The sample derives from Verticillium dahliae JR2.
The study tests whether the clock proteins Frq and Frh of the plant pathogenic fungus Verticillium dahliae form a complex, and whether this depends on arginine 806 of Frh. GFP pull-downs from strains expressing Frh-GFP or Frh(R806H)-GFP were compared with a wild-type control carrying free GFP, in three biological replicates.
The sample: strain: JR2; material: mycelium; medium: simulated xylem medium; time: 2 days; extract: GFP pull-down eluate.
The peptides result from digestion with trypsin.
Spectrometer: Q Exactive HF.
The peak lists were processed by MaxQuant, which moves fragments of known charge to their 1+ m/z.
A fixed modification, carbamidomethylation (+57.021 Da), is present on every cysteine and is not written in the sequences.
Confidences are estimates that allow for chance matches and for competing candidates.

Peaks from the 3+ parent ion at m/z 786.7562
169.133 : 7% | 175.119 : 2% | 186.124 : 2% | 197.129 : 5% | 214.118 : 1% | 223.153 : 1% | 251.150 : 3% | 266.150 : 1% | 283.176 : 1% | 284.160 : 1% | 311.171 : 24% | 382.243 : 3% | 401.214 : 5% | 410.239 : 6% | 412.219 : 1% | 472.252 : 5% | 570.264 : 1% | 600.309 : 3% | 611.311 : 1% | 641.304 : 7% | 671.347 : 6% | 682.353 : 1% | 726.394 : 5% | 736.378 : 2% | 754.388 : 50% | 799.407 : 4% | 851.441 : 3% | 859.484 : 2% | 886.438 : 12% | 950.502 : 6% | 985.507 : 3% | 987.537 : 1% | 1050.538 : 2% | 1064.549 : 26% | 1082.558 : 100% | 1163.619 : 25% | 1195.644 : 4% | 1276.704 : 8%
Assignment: HLGFDAIPVNVIPVSQAQAPER (99%)
Modifications: none; Theoretical neutral mass: 2357.2492 Da; Intensity explained: 97%; Backbone bonds with an ion: 17 of 21; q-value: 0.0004; Protein: 40S ribosomal protein S17 (BJF96_g8573, A0A2J8BTM0); Taxon: Verticillium dahliae
Interpreted peaks: [(169.133, "internal PV-CO"), (175.119, "y(1)"), (186.124, "internal VN-CO"), (197.129, "internal PV"), (214.118, "internal VN"), (223.153, "a(2)"), (251.150, "b(2)"), (266.150, "internal PVS-H2O"), (284.160, "internal PVS"), (311.171, "internal PVN"), (401.214, "y(3)"), (410.239, "internal PVNV"), (412.219, "internal PVSQ"), (472.252, "y(4)"), (570.264, "b(5)"), (600.309, "y(5)"), (611.311, "internal PVSQAQ"), (641.304, "b(6)"), (671.347, "y(6)"), (726.394, "a(7)"), (736.378, "b(7)-H2O"), (754.388, "b(7)"), (799.407, "y(7)"), (851.441, "b(8)"), (859.484, "y(16)++"), (886.438, "y(8)"), (950.502, "b(9)"), (985.507, "y(9)"), (1064.549, "b(10)"), (1082.558, "y(10)"), (1163.619, "b(11)"), (1195.644, "y(11)"), (1276.704, "b(12)")]